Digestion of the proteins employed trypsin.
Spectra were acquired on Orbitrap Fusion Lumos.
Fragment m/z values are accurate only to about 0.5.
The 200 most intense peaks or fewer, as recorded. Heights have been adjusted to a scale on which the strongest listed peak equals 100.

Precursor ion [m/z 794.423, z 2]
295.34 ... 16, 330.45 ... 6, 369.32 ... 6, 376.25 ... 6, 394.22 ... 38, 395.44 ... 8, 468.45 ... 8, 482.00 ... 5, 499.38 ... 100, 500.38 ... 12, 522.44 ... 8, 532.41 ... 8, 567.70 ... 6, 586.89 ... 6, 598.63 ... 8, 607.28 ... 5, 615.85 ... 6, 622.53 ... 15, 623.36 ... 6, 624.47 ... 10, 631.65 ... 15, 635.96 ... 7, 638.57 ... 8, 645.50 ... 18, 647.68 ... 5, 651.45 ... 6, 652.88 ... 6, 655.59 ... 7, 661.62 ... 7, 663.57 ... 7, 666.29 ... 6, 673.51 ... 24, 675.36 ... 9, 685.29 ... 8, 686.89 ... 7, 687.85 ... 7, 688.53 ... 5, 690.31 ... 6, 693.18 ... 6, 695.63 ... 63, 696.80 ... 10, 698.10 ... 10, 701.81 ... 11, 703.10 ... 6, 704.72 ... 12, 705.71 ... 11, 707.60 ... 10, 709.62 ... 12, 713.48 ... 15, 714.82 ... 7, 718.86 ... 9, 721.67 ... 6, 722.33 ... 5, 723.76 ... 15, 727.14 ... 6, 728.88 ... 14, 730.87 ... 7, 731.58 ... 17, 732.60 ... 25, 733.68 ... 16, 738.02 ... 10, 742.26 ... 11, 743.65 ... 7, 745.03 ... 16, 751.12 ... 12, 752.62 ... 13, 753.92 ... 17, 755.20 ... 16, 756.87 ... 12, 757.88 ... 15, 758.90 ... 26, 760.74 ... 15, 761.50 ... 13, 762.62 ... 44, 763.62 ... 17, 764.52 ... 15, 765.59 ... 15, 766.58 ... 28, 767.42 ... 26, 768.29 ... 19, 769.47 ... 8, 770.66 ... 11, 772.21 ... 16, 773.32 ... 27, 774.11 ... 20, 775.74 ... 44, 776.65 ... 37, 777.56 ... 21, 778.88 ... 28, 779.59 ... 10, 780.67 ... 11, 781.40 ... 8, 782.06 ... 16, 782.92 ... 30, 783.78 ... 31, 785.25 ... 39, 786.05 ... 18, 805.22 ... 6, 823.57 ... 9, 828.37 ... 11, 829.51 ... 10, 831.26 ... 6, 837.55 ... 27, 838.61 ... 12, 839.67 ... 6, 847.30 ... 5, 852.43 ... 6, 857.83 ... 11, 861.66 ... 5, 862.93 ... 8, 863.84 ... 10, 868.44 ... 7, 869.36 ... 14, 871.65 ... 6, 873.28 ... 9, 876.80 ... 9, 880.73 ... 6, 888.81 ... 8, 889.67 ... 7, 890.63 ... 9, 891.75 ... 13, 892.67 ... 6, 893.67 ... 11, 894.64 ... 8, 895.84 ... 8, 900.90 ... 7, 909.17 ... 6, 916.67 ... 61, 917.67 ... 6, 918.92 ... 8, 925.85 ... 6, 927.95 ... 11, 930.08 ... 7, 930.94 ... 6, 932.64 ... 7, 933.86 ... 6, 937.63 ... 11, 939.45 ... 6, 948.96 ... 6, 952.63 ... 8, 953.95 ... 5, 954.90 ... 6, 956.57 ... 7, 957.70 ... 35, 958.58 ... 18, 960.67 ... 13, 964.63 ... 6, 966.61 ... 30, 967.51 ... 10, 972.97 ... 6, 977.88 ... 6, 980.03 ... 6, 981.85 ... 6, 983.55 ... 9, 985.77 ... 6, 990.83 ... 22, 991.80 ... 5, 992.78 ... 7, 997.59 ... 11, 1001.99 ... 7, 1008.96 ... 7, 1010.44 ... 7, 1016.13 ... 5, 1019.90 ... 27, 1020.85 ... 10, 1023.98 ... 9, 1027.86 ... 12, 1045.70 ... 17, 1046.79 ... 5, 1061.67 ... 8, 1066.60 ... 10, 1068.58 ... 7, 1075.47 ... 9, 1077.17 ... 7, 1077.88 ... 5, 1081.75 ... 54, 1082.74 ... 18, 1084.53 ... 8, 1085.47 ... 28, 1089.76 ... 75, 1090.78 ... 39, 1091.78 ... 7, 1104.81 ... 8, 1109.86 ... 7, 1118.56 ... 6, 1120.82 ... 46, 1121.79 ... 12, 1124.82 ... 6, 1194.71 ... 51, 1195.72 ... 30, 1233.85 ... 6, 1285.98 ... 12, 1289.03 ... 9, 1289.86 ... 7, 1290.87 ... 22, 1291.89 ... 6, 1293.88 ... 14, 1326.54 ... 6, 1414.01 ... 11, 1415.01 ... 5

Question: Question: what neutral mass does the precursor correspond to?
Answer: 1586.831 Da, from (m/z − 1.00728) × 2.

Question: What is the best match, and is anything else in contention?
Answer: VVVGLYEDDVPVGAR (confident)

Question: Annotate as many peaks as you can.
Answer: b5 (468.45), y5 (499.38), y5 isotope (500.38), y6 (598.63), b6 (631.65), y13++ (695.63), y7 (713.48), b7 (760.74), prec-H2O++ (785.25), y9 (957.70), y9 isotope (958.58), b10 (1089.76), b10 isotope (1090.78), y10 (1120.82), y10 isotope (1121.79), y11 (1233.85), b12 (1285.98), y12 (1290.87), y12 isotope (1291.89), b14 (1414.01), b14 isotope (1415.01)

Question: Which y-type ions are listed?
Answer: y5, y6, y7, y9, y10, y11, y12 and y13.

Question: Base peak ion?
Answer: The annotation at m/z 499.38 is y5, which stands for the last 5 residues (PVGAR), charge 1+.

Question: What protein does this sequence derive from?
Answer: PPIase cyclophilin-type domain-containing protein (SELMODRAFT_95976, D8RKY7), residues 19 to 33; it is shared, with other genes numbering 1.